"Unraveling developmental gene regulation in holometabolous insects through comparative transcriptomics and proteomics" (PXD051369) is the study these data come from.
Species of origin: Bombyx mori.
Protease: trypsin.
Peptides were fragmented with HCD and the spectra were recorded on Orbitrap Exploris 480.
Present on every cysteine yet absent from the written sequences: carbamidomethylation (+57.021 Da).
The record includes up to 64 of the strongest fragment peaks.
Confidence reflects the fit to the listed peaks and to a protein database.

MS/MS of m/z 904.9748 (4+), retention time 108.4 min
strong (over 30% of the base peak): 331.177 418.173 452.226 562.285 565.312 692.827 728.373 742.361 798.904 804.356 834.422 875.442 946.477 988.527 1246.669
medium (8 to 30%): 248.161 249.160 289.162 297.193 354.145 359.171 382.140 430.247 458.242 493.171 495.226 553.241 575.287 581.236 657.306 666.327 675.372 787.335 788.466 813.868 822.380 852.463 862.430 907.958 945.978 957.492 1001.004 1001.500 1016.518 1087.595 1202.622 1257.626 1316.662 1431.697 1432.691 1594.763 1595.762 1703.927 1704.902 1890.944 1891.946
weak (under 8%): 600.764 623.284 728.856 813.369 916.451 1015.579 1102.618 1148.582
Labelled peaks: y2 +TK at 248.161, y5 +GQE at 562.285, y6 +L at 675.372, y9 +NIL at 1015.579, y10 +S at 1102.618, y12 +GS at 1246.669, b10^2 at 600.764, b11^2 +L at 657.306, b12^2 +A at 692.827, b13^2 +V at 742.361, b14^2 +I at 798.904, b15^2 +A at 834.422, b16^2 +F at 907.958, b17^2 +V at 957.492, internal EHS at 354.145, internal PGGF at 359.171, internal PGGFV at 458.242
Rank 1: CLHLEHSEHGLAVIAFVPGGFVGSSNILLGQETK
P(correct): 0.90
PTMs: only the fixed ones; Monoisotopic mass: 3615.8508 Da; Backbone bonds with an ion: 14 of 33; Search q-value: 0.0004; Order taken from the database: C1-G10, P18-V22, G23-S24, N26-L28, G30-E32, T33-K34